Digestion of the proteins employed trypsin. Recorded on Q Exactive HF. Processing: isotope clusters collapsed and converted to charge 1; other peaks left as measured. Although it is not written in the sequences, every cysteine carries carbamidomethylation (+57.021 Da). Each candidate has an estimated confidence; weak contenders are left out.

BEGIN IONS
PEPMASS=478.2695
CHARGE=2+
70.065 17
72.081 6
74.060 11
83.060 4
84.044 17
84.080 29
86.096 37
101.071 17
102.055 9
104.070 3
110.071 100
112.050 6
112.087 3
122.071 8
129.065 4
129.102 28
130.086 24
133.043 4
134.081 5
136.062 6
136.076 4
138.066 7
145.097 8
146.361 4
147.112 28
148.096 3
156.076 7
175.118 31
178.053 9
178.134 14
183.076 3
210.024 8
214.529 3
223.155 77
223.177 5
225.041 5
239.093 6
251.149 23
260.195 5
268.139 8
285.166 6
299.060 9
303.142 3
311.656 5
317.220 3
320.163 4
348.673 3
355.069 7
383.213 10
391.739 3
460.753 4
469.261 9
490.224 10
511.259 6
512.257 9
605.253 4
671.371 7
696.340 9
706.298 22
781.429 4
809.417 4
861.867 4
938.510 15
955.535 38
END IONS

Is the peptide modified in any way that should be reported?
No, there is none to report.

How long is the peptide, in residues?
The peptide has 8 residues.

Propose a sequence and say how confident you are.
1. QRPENALK: fairly confident, 90%

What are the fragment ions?
86.096	Imm-L/I
84.080	Imm-K-NH3
147.112	y(1)
129.102	y(1)-H2O
130.086	y(1)-NH3
70.065	Imm-P
84.044	Imm-E-H2O
101.071	a(1)
469.261	precursor-H2O(2+)
102.055	Imm-E
696.340	b(6)
268.139	b(2)-NH3
671.371	y(6)
285.166	b(2)
511.259	b(4)
260.195	y(2)
809.417	b(7)
781.429	a(7)
348.673	b(6)(2+)
112.087	Imm-R-NH3

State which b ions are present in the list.
b2, b4, b6 and b7.

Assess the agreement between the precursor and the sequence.
Expected m/z 478.2696; deviation -0.2 ppm.

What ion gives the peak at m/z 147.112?
m/z 147.112 is due to y(1), that is, the last residue (K), charge 1+.